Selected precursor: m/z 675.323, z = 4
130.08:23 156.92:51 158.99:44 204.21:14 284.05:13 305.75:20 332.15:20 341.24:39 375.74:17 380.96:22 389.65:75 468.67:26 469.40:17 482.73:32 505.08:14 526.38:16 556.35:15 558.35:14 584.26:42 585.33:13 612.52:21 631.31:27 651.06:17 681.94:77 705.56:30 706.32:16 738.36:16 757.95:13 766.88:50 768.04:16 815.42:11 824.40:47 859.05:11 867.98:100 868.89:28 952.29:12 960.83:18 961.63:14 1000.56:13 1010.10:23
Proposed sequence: APTRGTPPWSDGLTTDDSERPQEGK, 0.99
PTMs: none
Molecular formula: C113H176N34O43
Theoretical neutral mass: 2697.2631 Da
Share of listed intensity explained: 67%
Bonds covered: 11 of 24
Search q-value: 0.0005
From protein: Rab-like protein 6 (Rabl6, Q5U3K5)
Residues: 521-545
Precursor neutral mass: 2697.263 Da
Order not fixed by the main ion series: A1-T6, T15-R20, P21-E23, G24-K25
Interpreted peaks: {"y2": 204.21, "y5": 558.35, "y11++": 631.31, "y12++": 681.94, "y13++": 738.36, "y14++": 766.88, "y15++": 824.40, "y16++": 867.98, "y17++": 960.83, "b6": 584.26, "b7++": 341.24, "b8++": 389.65, "b9++": 482.73, "b10++": 526.38, "b12++": 612.52, "y1-NH3": 130.08, "y14-H2O++": 757.95, "y15-H2O++": 815.42, "y16-H2O++": 859.05, "y18-H2O++": 1000.56, "a6": 556.35, "immonium W": 158.99, "b6 M+1": 585.33}

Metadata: The sample derives from Mus musculus. Sample details: strain: Swiss; material: brain synaptic membrane fraction; time: postnatal day 15. Enzymatic digestion was performed using trypsin. Fragmentation by HCD; spectra measured on Orbitrap Fusion. MS2 resolution: low (0.5 m/z tolerance).